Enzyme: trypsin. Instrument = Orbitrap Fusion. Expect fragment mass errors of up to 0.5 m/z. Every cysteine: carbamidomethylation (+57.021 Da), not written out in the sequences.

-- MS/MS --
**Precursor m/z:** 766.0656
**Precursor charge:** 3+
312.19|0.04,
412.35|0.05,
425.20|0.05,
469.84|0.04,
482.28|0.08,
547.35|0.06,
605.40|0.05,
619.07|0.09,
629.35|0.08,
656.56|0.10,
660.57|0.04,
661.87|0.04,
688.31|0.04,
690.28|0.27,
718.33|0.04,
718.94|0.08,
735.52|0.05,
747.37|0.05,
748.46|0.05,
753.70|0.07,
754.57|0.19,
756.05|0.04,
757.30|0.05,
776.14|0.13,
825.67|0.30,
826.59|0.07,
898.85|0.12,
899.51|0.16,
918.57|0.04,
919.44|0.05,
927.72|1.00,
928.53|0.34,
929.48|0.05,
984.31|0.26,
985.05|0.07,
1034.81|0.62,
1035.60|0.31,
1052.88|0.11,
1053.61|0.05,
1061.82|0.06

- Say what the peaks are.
  547.35 is y4, 412.35 is y6^2+ +YI, 469.84 is y7^2+ +D, 1053.61 is y8 +D, 605.40 is y9^2+ +R, 661.87 is y10^2+ +L, 776.14 is y12^2+ +DL, 825.67 is y13^2+ +V, 898.85 is y14^2+ +F, 927.72 is y15^2+ +G, 619.07 is y15^3+, 984.31 is y16^2+ +L, 656.56 is y16^3+, 1034.81 is y17^2+ +T, 690.28 is y17^3+, 1061.82 is b18^2+, 312.19 is b3-18, 425.20 is b4-18, 482.28 is b5-18, 629.35 is b6-18, 1052.88 is b18-18^2+ or b18-17^2+

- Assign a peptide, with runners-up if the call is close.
  1) EVTLGFVDLLRDDYIEKDR [near certain]

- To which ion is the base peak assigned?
  m/z 927.72 is y15^2+: the last 15 residues (GFVDLLRDDYIEKDR), charge 2+.